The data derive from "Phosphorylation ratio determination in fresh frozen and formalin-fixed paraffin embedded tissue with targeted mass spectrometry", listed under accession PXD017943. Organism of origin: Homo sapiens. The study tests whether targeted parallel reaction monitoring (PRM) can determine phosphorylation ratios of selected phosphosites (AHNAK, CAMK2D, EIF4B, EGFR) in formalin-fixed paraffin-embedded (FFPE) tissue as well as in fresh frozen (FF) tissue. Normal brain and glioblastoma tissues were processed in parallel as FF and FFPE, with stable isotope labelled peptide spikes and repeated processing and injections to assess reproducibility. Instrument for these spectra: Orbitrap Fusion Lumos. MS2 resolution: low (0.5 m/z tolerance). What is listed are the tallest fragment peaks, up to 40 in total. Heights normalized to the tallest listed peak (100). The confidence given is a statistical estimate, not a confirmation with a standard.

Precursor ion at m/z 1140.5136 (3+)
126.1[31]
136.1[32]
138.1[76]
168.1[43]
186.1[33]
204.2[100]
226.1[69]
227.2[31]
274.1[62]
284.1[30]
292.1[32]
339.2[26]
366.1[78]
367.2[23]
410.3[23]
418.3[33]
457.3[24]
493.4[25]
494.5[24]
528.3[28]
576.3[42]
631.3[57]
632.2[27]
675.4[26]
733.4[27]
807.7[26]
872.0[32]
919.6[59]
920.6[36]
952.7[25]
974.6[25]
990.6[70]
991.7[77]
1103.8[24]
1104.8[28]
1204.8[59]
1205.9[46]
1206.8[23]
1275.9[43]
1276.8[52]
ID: unidentified